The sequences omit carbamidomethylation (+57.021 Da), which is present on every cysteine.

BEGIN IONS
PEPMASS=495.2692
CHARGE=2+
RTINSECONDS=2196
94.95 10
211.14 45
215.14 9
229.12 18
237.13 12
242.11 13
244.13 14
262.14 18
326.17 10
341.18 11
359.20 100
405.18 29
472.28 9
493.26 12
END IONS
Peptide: LPSGYIPDK
Est. probability: 0.95
Alternative assignments: none close
Molecular formula: C46H72N10O14; Calculated mass: 988.5229 Da; Mass error: +0.9 ppm; Intensity explained: 67%; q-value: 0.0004; Order not fixed by the main ion series: L1-P2, S3-Y5, D8-K9
Peaks accounted for: 211.14 b2 | 244.13 y2-H2O | 262.14 y2 | 326.17 int. IPD | 341.18 y3-H2O | 359.20 y3 | 472.28 y4

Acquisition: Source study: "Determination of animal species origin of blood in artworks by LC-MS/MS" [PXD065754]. The sample: extract: tryptic peptide digest. The digesting enzyme was trypsin. The instrument was timsTOF HT.